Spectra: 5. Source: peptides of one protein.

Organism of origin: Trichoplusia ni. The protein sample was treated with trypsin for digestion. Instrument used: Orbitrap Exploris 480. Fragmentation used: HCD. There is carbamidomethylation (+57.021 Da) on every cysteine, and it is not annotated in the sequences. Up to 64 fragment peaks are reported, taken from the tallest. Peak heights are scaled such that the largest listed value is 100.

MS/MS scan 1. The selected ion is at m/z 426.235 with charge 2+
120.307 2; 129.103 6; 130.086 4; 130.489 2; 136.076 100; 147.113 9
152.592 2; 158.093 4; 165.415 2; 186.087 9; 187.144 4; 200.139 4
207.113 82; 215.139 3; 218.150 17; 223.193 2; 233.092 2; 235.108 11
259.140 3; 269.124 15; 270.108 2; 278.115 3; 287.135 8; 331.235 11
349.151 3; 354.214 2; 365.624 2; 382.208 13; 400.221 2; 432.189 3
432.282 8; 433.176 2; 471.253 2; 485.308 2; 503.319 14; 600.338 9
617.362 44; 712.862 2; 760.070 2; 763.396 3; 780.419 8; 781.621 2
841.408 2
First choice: AYNATIAK
Match confidence: 0.99
Alternatives: nothing close
Fragment annotation:
147.113,y1
218.150,y2
331.235,y3
432.282,y4
503.319,y5
617.362,y6
780.419,y7
235.108,b2
349.151,b3
129.103,y1-H2O
130.086,y1-NH3
200.139,y2-H2O
485.308,y5-H2O
600.338,y6-NH3
763.396,y7-NH3
207.113,a2
158.093,int. NA-CO
186.087,int. NA
187.144,int. TI-CO
215.139,int. TI
269.124,int. NAT-H2O
278.115,int. YN
287.135,int. NAT
400.221,int. NATI
136.076,immonium Y

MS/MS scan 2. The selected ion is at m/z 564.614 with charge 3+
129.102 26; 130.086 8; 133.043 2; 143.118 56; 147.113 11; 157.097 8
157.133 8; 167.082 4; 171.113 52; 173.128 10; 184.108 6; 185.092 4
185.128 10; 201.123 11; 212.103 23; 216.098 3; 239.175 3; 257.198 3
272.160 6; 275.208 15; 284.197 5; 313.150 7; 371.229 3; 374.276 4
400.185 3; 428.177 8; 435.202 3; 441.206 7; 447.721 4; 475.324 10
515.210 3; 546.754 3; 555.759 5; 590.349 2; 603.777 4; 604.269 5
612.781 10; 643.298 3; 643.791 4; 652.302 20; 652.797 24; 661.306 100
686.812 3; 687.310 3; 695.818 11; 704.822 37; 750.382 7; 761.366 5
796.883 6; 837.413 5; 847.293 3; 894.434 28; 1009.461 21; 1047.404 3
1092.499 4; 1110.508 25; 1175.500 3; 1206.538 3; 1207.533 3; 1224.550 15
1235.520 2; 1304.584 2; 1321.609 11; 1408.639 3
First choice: VALSPNTDGSCDTVKK
Match confidence: 0.99
Alternatives: nothing close
Fragment annotation:
147.113,y1
275.208,y2
374.276,y3
475.324,y4
590.349,y5
750.382,y6
837.413,y7
894.434,y8
447.721,y8++
1009.461,y9
1110.508,y10
555.759,y10++
1224.550,y11
612.781,y11++
1321.609,y12
661.306,y12++
1408.639,y13
704.822,y13++
761.366,y14++
796.883,y15++
171.113,b2
284.197,b3
371.229,b4
129.102,y1-H2O
130.086,y1-NH3
257.198,y2-H2O
1092.499,y10-H2O
546.754,y10-H2O++
1206.538,y11-H2O
1207.533,y11-NH3
603.777,y11-H2O++
604.269,y11-NH3++
1304.584,y12-NH3
652.302,y12-H2O++
652.797,y12-NH3++
695.818,y13-H2O++
143.118,a2
157.097,int. SP-CO
157.133,int. AL-CO
167.082,int. SP-H2O
173.128,int. LS-CO
184.108,int. PN-CO
185.092,int. SP
185.128,int. AL
201.123,int. LS
212.103,int. PN
216.098,int. NT
272.160,int. ALS
313.150,int. PNT
400.185,int. SPNT
428.177,int. PNTD
133.043,immonium C(cam)

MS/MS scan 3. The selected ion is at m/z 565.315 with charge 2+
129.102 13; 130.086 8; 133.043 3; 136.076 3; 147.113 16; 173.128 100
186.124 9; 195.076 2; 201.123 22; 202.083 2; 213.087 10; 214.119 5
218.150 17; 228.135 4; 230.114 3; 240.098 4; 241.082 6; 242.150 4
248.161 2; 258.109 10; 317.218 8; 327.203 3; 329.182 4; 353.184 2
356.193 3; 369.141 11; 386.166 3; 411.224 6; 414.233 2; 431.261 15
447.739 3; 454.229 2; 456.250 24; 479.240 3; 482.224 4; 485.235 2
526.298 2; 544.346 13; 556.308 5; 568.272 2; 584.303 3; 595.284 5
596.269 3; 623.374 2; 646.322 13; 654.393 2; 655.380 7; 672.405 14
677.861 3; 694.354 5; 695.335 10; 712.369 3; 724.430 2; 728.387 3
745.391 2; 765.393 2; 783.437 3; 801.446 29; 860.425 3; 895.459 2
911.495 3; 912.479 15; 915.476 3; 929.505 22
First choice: SLQEQLNVAK
Match confidence: 0.99
Alternatives: nothing close
Fragment annotation:
147.113,y1
218.150,y2
317.218,y3
431.261,y4
544.346,y5
672.405,y6
801.446,y7
929.505,y8
201.123,b2
329.182,b3
912.479,b8
129.102,y1-H2O
130.086,y1-NH3
414.233,y4-NH3
655.380,y6-NH3
783.437,y7-H2O
911.495,y8-H2O
456.250,y8-H2O++
568.272,b5-H2O
895.459,b8-NH3
173.128,a2
556.308,parent-H2O++
186.124,int. NV-CO
214.119,int. NV
228.135,int. LN
230.114,int. QE-CO
240.098,int. QE-H2O
242.150,int. LQ
258.109,int. QE
327.203,int. LNV
356.193,int. QLN
386.166,int. QEQ
485.235,int. EQLN

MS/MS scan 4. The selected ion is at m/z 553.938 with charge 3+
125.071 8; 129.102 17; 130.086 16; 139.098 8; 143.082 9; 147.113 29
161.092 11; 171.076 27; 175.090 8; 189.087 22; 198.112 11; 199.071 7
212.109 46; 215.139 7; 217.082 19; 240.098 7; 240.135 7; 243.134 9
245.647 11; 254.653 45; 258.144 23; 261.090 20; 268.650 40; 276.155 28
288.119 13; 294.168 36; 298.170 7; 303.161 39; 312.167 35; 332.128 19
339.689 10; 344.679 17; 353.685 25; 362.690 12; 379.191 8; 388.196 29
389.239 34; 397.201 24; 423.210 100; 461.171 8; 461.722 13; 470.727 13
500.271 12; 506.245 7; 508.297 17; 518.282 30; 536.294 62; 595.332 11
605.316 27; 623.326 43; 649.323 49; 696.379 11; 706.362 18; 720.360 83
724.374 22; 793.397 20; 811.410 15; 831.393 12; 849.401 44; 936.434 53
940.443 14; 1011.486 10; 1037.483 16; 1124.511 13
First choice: RHELSTSEAMELEK
Match confidence: 0.99
Alternatives: nothing close
Fragment annotation:
147.113,y1
276.155,y2
389.239,y3
518.282,y4
649.323,y5
720.360,y6
849.401,y7
936.434,y8
1037.483,y9
1124.511,y10
294.168,b2
423.210,b3
212.109,b3++
536.294,b4
268.650,b4++
623.326,b5
312.167,b5++
724.374,b6
362.690,b6++
811.410,b7
940.443,b8
470.727,b8++
1011.486,b9
506.245,b9++
129.102,y1-H2O
130.086,y1-NH3
258.144,y2-H2O
500.271,y4-H2O
831.393,y7-H2O
605.316,b5-H2O
303.161,b5-H2O++
706.362,b6-H2O
353.685,b6-H2O++
793.397,b7-H2O
397.201,b7-H2O++
461.722,b8-H2O++
508.297,a4
595.332,a5
696.379,a6
161.092,int. ST-CO
171.076,int. ST-H2O
189.087,int. ST
199.071,int. SE-H2O
215.139,int. EL-CO
217.082,int. SE
243.134,int. EL
261.090,int. ME
288.119,int. SEA
332.128,int. EAM
461.171,int. EAME

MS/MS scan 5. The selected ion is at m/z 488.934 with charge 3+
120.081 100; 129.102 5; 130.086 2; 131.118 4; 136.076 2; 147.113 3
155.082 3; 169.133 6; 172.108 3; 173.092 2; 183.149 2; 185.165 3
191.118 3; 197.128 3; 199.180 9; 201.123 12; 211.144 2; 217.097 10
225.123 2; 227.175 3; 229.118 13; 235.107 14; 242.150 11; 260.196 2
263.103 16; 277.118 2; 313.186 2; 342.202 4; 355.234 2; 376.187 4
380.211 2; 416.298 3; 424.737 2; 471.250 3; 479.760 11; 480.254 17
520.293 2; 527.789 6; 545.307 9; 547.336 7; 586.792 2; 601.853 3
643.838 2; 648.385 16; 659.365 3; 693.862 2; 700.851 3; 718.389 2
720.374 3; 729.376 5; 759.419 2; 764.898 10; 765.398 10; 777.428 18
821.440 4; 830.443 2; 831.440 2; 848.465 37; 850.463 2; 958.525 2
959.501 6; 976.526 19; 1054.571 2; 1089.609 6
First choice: FDILQAETMRLK
Match confidence: 0.99
Alternatives: nothing close
Fragment annotation:
147.113,y1
260.196,y2
416.298,y3
547.336,y4
648.385,y5
777.428,y6
848.465,y7
424.737,y7++
976.526,y8
1089.609,y9
545.307,y9++
601.853,y10++
659.365,y11++
263.103,b2
376.187,b3
129.102,y1-H2O
130.086,y1-NH3
759.419,y6-H2O
380.211,y6-H2O++
831.440,y7-NH3
959.501,y8-NH3
479.760,y8-H2O++
480.254,y8-NH3++
235.107,a2
199.180,int. IL-CO
201.123,int. DI-CO
227.175,int. IL
229.118,int. DI
242.150,int. LQ
313.186,int. LQA
342.202,int. DIL
355.234,int. ILQ
120.081,immonium F

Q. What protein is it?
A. Nucleoprotein TPR (LOC113495827, A0A7E5VQQ7).